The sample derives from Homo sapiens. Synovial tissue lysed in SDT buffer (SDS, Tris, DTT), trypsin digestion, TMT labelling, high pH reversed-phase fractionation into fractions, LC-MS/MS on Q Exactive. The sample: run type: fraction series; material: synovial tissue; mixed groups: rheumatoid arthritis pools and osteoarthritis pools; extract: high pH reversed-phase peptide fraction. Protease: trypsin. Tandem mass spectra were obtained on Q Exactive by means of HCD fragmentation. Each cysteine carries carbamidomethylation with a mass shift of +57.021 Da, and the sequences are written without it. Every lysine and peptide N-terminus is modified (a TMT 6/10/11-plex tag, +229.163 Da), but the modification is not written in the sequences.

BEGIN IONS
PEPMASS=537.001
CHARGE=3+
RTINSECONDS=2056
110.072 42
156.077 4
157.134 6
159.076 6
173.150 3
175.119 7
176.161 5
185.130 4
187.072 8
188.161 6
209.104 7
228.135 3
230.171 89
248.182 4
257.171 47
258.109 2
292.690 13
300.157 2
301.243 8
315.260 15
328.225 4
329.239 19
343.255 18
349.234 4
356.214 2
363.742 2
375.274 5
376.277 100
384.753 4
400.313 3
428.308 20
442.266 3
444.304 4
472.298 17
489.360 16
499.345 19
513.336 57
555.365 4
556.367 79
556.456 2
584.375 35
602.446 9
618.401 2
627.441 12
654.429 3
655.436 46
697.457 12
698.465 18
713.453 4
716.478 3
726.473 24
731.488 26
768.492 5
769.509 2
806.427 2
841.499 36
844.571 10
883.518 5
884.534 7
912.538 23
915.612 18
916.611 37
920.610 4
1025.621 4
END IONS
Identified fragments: y1 (376.277), y2 (513.336), y2^2 (257.171), y3 (584.375), y3^2 (292.690), y4 (697.457), y4^2 (349.234), b8 (912.538), b9 (1025.621), imm. H (110.072), tag ion (230.171)
Likeliest peptide: ALGSLPSGLAHK (85%)
Modifications: only the fixed ones
Elemental formula: C67[13C]8H127N17[15N]2O19
Theoretical neutral mass: 1607.9765 Da
Intensity explained: 42%
Bond coverage: 4 of 11
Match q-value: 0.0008
Precursor neutral mass: 1607.981 Da